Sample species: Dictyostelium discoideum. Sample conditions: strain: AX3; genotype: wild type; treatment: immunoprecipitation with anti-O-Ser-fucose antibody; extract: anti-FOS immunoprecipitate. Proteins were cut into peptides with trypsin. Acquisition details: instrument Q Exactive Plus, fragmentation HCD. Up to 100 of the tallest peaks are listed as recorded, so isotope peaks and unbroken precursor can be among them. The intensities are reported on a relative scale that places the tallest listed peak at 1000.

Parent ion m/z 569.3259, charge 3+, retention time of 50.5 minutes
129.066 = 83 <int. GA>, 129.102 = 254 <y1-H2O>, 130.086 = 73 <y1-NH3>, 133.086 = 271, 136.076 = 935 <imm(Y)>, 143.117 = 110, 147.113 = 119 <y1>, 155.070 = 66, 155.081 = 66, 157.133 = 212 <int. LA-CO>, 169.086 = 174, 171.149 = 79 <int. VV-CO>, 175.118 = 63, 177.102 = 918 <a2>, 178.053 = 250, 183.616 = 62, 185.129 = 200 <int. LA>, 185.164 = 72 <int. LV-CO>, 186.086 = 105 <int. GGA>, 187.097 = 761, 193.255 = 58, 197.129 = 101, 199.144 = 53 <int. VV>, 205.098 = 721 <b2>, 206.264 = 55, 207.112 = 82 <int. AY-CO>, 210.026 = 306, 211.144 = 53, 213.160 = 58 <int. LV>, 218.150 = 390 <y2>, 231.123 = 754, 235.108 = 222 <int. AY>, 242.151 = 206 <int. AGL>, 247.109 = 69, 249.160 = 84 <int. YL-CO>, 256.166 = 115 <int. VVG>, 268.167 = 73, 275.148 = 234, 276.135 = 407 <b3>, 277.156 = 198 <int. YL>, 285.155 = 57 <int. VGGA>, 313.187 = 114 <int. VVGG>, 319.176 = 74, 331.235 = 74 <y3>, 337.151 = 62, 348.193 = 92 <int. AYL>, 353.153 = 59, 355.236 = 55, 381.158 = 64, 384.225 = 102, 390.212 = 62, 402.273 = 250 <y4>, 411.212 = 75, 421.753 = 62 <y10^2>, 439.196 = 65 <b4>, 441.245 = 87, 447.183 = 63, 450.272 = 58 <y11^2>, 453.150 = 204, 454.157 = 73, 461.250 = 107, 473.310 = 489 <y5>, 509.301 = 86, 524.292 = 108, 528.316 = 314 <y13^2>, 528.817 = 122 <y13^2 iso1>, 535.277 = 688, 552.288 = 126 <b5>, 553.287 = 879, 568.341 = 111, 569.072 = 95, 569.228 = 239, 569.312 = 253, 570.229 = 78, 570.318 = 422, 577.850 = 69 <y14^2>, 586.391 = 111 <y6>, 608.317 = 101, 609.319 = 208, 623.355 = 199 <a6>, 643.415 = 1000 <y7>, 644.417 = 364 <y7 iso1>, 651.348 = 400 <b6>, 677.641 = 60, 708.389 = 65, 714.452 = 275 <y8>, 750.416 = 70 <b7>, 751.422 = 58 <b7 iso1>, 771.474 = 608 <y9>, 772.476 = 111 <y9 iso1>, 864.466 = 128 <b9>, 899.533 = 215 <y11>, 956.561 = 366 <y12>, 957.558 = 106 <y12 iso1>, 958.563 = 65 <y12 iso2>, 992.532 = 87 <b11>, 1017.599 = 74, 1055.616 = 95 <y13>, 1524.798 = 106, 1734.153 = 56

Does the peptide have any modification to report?
None.

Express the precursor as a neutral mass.
1704.956 Da [(m/z − 1.00728) × 3].

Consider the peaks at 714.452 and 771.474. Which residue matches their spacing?
The two peaks differ by 57.022; this matches glycine (G), residue mass 57.021.

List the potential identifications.
1. GFAYLVVGGAGAGLAAIAK - 0.99

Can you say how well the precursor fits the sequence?
m/z (calc) = 569.3260; error = -0.2 ppm.

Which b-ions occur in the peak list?
b2, b3, b4, b5, b6, b7, b9 and b11.

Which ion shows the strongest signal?
What appears at m/z 643.415 is y7, namely the last 7 residues (GLAAIAK), charge 1+.